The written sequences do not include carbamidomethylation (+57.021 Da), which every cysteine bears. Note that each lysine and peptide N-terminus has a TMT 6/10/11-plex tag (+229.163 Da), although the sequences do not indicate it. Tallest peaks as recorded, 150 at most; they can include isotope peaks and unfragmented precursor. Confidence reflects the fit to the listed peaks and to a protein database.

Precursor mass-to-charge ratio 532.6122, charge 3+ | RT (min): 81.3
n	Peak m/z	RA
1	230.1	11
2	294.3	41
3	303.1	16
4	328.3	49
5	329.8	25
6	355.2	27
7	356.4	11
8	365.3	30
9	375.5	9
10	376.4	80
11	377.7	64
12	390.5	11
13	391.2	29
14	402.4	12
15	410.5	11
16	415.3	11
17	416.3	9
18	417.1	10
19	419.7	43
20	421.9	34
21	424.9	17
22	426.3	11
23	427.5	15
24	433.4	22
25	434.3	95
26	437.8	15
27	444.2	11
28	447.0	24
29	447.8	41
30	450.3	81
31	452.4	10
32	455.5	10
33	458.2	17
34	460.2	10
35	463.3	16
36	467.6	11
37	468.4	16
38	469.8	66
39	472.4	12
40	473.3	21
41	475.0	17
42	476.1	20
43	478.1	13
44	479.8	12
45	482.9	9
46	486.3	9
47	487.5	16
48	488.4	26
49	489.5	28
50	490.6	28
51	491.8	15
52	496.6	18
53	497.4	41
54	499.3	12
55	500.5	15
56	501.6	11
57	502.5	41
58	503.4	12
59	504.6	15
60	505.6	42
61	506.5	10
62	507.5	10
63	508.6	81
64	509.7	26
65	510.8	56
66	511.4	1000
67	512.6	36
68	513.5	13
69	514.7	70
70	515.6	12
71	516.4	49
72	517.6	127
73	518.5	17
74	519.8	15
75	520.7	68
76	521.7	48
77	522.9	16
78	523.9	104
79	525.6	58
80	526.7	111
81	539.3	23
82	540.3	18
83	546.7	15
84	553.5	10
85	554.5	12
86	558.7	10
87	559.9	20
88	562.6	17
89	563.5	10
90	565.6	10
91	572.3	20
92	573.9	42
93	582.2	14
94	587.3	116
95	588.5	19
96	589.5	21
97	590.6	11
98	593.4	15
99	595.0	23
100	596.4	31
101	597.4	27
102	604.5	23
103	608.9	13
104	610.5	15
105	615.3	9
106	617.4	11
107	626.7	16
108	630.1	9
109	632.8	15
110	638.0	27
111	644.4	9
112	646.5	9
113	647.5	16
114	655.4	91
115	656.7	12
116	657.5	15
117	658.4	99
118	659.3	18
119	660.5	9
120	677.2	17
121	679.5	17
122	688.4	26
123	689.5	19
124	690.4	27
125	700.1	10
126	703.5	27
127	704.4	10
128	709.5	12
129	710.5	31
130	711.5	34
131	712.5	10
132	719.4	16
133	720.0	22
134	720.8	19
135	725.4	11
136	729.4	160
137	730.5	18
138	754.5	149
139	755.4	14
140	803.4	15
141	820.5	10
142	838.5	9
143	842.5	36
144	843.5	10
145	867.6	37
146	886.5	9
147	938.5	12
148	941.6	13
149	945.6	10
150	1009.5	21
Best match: DYM[Oxidation]VLAAHFQR (prob. 0.99)
Formula: C69[13C]4H111N18[15N]O19S
Calculated mass: 1594.8129 Da
Explained intensity: 24%
Protein match: Zinc finger protein 592 (ZNF592, Q92610)
Annotation:
- y6, 729.4
- b4, 754.5
- y4, 587.3
- precursor-H2O+++, 526.7
- y5, 658.4
- b5++, 434.3
- b3, 655.4
- y3, 450.3
- b6++, 469.8
- b8++, 573.9
- b5, 867.6
- y7, 842.5
- y7++, 421.9
- y6++, 365.3
- y5++, 329.8
- y4 isotope, 588.5
- y6 isotope, 730.5
- y5 isotope, 659.3
- b4 isotope, 755.4
- y7 isotope, 843.5

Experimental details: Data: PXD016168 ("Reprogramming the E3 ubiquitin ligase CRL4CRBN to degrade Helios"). Species sampled: Homo sapiens. Experimental condition: run type: fraction series; strain: Jurkat; material: cells; health: T-cell acute lymphoblastic leukemia cell line; time: 4 hours; tmt channels: vehicle (DMSO) x3, ALV1 1 µM, ALV2 1 µM; fraction: 20. The enzyme used for digestion was trypsin. The fragmentation method was CID, and the measurements were made on Orbitrap Fusion Lumos. Low-resolution MS/MS; allow 0.5 m/z on fragment masses.